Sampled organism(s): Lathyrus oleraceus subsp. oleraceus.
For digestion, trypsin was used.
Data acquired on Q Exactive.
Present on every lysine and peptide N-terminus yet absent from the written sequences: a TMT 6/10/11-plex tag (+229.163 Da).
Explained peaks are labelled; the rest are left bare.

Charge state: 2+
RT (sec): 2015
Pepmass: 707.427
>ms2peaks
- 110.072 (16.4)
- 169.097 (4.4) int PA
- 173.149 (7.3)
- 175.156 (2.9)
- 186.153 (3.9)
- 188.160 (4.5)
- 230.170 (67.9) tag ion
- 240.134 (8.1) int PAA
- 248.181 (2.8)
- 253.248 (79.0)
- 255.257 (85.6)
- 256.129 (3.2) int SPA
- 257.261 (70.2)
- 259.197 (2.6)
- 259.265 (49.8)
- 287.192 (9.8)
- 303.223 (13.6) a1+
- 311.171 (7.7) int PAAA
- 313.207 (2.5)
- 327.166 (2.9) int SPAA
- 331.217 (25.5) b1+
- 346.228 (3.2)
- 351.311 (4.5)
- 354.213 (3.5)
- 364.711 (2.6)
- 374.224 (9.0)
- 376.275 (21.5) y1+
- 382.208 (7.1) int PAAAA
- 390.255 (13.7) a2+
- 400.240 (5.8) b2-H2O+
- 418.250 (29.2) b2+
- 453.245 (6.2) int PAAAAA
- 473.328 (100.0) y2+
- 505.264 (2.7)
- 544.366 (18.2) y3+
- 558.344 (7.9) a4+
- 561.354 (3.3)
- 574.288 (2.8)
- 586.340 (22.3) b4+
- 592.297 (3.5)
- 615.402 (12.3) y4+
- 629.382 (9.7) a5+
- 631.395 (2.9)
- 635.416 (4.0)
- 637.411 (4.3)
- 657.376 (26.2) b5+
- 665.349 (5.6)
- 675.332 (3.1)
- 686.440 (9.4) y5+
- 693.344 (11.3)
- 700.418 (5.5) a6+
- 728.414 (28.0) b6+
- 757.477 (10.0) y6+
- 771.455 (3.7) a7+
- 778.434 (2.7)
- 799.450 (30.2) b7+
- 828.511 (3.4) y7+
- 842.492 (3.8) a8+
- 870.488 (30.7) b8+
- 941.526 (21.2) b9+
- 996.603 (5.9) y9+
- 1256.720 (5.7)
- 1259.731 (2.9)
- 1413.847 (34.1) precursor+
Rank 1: TSPAAAAAAPK
Probability: 0.99
Modifications: only the fixed ones
Elemental formula: C57[13C]8H110N14[15N]2O18
Intensity explained: 59%
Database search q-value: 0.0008
Observed mass: 1412.839 Da
Order not fixed by the main ion series: P3-A4